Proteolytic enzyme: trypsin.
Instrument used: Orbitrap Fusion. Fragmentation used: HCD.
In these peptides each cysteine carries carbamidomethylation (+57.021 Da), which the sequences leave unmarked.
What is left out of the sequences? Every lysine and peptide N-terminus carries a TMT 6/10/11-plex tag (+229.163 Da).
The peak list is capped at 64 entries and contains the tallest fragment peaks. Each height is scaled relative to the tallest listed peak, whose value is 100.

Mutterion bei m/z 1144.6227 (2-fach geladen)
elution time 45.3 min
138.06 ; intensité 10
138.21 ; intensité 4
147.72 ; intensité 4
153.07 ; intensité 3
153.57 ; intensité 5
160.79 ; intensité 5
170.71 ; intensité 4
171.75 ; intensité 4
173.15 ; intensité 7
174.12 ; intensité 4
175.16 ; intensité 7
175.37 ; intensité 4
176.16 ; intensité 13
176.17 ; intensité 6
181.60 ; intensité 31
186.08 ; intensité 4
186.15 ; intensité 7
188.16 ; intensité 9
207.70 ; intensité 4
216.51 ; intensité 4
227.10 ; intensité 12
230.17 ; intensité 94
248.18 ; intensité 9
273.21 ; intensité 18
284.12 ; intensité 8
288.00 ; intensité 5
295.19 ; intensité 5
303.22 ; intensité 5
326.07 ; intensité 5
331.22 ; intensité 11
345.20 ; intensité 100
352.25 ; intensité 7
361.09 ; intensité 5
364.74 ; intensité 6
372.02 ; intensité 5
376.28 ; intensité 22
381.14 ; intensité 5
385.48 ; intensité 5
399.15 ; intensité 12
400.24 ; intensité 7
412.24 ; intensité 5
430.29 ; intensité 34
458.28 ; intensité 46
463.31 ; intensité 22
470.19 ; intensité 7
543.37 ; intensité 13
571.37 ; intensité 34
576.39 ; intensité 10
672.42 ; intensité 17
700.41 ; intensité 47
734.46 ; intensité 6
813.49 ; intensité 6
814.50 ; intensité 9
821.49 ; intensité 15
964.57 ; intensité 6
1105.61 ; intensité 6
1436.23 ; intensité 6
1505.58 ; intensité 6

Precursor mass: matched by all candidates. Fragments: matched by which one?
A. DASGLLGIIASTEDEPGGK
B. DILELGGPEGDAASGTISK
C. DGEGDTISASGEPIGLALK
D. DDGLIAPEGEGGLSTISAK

B. Counting the matched b and y ions gives 2 for A, 10 for B, 2 for C and 2 for D.

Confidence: 99%
Fragment assignments:
376.28 y1
463.31 y2
576.39 y3
734.46 y5
821.49 y6
345.20 b1
458.28 b2
571.37 b3
700.41 b4
813.49 b5
430.29 a2
543.37 a3
672.42 a4
227.10 int(PE)
284.12 int(GPE)
399.15 int(PEGD)
470.19 int(PEGDA)
230.17 tag ion